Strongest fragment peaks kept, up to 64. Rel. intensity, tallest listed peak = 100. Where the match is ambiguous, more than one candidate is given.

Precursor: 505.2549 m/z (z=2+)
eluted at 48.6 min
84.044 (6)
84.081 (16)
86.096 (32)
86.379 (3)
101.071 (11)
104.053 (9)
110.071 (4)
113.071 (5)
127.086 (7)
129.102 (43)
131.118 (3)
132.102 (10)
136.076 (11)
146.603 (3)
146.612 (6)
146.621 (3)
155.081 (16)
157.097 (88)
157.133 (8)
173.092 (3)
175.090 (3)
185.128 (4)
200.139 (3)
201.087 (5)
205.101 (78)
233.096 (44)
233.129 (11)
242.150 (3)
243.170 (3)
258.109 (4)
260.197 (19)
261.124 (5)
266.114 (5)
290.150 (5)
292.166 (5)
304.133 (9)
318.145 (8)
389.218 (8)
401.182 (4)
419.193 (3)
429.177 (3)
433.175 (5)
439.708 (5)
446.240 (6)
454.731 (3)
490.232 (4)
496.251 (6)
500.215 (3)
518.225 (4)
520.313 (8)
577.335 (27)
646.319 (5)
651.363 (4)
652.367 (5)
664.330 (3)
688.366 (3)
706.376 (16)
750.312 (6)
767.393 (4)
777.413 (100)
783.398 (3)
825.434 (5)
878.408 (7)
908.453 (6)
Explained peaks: 132.102: y1; 260.197: y2; 520.313: y4; 577.335: y5; 706.376: y6; 777.413: y7; 908.453: y8; 454.731: y8++; 233.096: b2; 304.133: b3; 433.175: b4; 750.312: b7; 878.408: b8; 439.708: b8++; 243.170: y2-NH3; 688.366: y6-H2O; 205.101: a2; 496.251: precursor-H2O++; 127.086: internal GP-CO; 155.081: internal GP; 173.092: internal AE-CO; 201.087: internal AE; 233.129: internal PY-CO; 258.109: internal AEG; 261.124: internal PY; 292.166: internal YK; 318.145: internal GPY; 389.218: internal PYK; 446.240: internal GPYK; 84.044: Imm-E-H2O; 84.081: Imm-K-NH3; 86.096: Imm-L/I; 104.053: Imm-M; 136.076: Imm-Y
Sequence: TMAEGPYKI
Confidence: 0.99
Runners-up: none found
Elemental formula: C45H72N10O14S | Theoretical neutral mass: 1008.4950 Da | Bond coverage: 7 of 8 | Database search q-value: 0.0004 | Species: Homo sapiens | Order not shown by the fragments: P6-Y7

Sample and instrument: The origin of the sample is Homo sapiens. The sample: run type: fraction series; strain: SK-N-MC expressing HLA-A*02:01; material: cells; health: Ewing sarcoma; treatment: interferon gamma; dose: 100 IU/mL; time: 24 h; extract: HLA class I peptides (bb7.2 immunoprecipitation); fraction: 7. Digestion protocol: none (no protease). Setup: Orbitrap Fusion, HCD.